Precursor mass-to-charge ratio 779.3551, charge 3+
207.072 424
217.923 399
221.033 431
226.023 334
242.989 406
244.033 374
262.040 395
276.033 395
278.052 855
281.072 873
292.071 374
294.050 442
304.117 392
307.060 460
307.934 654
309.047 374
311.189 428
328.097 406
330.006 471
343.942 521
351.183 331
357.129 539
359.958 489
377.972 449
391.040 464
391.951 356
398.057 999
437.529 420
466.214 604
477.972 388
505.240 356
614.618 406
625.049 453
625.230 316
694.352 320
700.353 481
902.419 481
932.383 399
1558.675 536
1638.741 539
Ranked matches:
1. IRQEDSSDVTDSTDSPPTSNGK: 60%
Precursor neutral mass: 2335.043 Da
Fragment matches:
466.214 → b8^2
700.353 → y7
902.419 → y9

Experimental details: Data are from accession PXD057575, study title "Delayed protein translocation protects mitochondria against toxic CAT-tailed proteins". Source species: Saccharomyces cerevisiae. Protease: trypsin. These spectra were measured on impact II. Fragments with a clear isotope pattern were recalculated as singly charged ions.